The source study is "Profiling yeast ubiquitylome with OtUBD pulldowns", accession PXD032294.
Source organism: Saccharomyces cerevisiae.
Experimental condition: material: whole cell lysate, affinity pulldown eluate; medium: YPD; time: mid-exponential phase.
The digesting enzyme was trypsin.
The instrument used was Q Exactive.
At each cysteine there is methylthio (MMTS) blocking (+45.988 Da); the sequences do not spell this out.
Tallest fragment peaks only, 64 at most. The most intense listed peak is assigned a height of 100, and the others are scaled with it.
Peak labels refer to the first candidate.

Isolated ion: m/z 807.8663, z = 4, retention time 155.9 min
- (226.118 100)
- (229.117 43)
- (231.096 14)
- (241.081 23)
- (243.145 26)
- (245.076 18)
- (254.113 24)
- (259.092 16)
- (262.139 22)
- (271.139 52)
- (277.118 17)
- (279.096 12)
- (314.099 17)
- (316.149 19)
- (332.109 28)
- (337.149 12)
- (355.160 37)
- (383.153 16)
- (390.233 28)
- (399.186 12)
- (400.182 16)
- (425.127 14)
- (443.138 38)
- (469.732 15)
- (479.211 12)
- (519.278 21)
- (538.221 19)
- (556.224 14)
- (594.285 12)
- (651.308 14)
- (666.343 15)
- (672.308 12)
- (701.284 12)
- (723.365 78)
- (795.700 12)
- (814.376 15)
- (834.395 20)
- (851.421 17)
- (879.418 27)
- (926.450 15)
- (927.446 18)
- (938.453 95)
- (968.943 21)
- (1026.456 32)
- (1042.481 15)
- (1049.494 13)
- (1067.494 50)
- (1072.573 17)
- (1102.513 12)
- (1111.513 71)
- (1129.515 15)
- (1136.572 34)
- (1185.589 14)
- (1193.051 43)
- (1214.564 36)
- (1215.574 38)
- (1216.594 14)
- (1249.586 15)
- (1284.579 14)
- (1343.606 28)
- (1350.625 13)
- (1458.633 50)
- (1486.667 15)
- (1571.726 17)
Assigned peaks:
* 229.117 = int(VE)
* 231.096 = int(EE-CO)
* 241.081 = int(EE-H2O)
* 243.145 = a_3
* 245.076 = int(DE)
* 254.113 = b_3-NH3
* 259.092 = int(EE)
* 262.139 = y_2
* 271.139 = b_3
* 277.118 = int(EF)
* 314.099 = int(ESD-H2O)
* 316.149 = int(SDL)
* 332.109 = int(ESD)
* 383.153 = b_4-NH3
* 390.233 = y_3
* 400.182 = b_4
* 469.732 = y_8++
* 479.211 = int(SDLY)
* 519.278 = y_4
* 666.343 = y_5
* 672.308 = y_11++
* 723.365 = y_6
* 795.700 = y_20+++
* 834.395 = y_7-NH3
* 851.421 = y_7
* 938.453 = y_8
* 968.943 = y_16++
* 1026.456 = y_17++
* 1049.494 = y_9-H2O
* 1067.494 = y_9
* 1102.513 = y_19-H2O++
* 1111.513 = y_19++
* 1193.051 = y_20++
* 1214.564 = y_10
* 1215.574 = y_10 isotope
* 1249.586 = y_21++
* 1343.606 = y_11
* 1350.625 = y_23++
* 1458.633 = y_12
* 1571.726 = y_13
Suggested sequence: GNVEESDLYGIDHDLIDEFESQGFEKDK (prob. 99%)
Modified residues: none | Formula: C140H206N34O54 | Precursor error: -1.8 ppm | Intensity explained: 69% | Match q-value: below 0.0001 | Precursor neutral mass: 3227.436 Da